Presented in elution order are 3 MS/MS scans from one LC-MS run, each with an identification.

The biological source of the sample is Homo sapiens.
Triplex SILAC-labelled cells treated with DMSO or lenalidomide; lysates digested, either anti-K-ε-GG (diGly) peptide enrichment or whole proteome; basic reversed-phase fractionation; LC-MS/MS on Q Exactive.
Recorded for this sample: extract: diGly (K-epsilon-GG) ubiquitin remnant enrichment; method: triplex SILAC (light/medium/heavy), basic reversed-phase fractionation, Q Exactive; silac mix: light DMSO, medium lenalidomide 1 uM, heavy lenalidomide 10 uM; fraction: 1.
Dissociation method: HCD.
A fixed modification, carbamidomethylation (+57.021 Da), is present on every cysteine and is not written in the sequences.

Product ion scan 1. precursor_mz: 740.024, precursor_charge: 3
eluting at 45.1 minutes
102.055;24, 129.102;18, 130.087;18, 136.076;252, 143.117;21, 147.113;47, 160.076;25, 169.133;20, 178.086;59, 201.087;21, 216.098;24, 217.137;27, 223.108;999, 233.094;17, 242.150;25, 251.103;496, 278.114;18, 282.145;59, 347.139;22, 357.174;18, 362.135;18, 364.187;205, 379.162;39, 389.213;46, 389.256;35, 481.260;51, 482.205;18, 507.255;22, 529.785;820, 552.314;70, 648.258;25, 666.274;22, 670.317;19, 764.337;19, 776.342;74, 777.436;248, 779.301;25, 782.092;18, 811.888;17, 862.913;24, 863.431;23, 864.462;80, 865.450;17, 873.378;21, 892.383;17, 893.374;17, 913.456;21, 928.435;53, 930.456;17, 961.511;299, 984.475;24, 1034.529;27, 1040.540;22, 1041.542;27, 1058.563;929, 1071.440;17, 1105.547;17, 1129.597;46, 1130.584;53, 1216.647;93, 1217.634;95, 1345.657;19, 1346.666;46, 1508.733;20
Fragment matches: 777.44 [y6], 864.46 [y7 +S], 961.51 [y8 +P], 481.26 [y8++], 1058.56 [y9 +P], 529.79 [y9++], 1129.60 [y10 +A], 1216.65 [y11 +S], 1508.73 [y13 +YE], 811.89 [y14++ +N], 984.48 [y17++ +LMT], 251.10 [b2 +SY], 364.19 [b3 +L], 873.38 [b7], 1041.54 [y9-NH3], 233.09 [b2-H2O], 1071.44 [b9-H2O], 223.11 [a2], 282.15 [int PPS], 347.14 [int MTN], 102.06 [immonium E], 136.08 [immonium Y]
Sequence: SYLMTNYESAPPSPQ[Deamidated]YKKI
Est. probability: 90%
Other contenders: none close
Formula: C101H152N22O32S
From protein: Gamma-glutamylcyclotransferase (GGCT, O75223)

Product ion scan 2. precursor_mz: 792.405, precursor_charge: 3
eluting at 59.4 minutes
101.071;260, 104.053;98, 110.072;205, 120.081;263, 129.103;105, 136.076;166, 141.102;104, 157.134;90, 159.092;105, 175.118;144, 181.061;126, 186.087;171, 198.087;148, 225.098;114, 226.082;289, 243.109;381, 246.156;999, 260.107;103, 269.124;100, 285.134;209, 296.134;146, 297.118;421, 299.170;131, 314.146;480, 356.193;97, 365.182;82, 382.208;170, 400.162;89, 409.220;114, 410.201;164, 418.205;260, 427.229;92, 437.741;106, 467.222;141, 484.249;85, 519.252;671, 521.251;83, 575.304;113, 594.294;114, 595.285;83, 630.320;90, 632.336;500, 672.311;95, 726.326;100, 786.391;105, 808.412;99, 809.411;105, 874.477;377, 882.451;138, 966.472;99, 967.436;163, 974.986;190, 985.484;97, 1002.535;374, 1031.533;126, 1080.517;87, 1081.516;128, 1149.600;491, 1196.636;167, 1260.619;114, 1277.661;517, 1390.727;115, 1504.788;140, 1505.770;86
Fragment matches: 632.34 [y6], 1002.54 [y9 +Q[Deamidated]KI], 1149.60 [y10 +F], 575.30 [y10++], 1277.66 [y11 +Q], 1504.79 [y13 +NI], 882.45 [y15++ +MQ], 974.99 [y17++ +GQ], 1031.53 [y18++ +L], 243.11 [b2 +QN], 314.15 [b3 +A], 427.23 [b4 +L], 484.25 [b5 +G], 808.41 [y14-NH3++], 966.47 [y17-NH3++], 225.10 [b2-H2O], 226.08 [b2-NH3], 296.13 [b3-H2O], 297.12 [b3-NH3], 409.22 [b4-H2O], 410.20 [b4-NH3], 467.22 [b5-NH3], 594.29 [b6-H2O], 595.29 [b6-NH3], 726.33 [b7-NH3], 967.44 [b9-H2O], 1080.52 [b10-H2O], 1081.52 [b10-NH3], 101.07 [a1], 786.39 [prec-H2O+++], 186.09 [int NA], 260.11 [int QM], 299.17 [int NAL], 356.19 [int QNI], 104.05 [immonium M], 120.08 [immonium F]
Sequence: QNALGQMQNIQFQ[Deamidated]KITGDARI
Est. probability: 90%
Other contenders: none close
Formula: C101H167N31O33S
From protein: Centrosomal protein of 78 kDa (CEP78, Q5JTW2)

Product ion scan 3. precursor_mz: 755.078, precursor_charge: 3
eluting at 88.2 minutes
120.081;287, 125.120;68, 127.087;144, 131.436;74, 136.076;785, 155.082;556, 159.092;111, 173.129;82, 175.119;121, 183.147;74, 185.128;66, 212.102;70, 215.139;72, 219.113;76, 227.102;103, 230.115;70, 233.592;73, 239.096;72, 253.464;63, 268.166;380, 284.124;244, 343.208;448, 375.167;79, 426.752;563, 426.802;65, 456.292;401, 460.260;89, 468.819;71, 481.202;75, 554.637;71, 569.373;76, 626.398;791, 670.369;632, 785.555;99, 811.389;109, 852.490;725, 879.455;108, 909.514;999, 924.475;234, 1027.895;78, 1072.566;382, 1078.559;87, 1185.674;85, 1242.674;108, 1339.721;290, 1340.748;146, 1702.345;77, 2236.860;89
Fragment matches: 175.12 [y1 +R], 343.21 [y3 +PA], 456.29 [y4 +L], 569.37 [y5 +I], 626.40 [y6 +G], 852.49 [y8 +PE], 426.75 [y8++], 909.51 [y9 +G], 1072.57 [y10 +Y], 1185.67 [y11 +L], 1242.67 [y12 +G], 1339.72 [y13 +P], 670.37 [y13++], 219.11 [b2 +FA], 811.39 [b7], 924.48 [b8 +I], 1078.56 [b10 +PG], 127.09 [int PG-CO], 155.08 [int PG], 212.10 [int TQ-H2O], 227.10 [int PE], 230.12 [int TQ], 268.17 [int IPG], 284.12 [int GPE], 120.08 [immonium F], 136.08 [immonium Y]
Sequence: FASLYTQIPGLYGPEGILPAR
Est. probability: 99%
Other contenders: none close
Formula: C107H163N25O29
From protein: Lipase maturation factor 2 (LMF2, Q9BU23)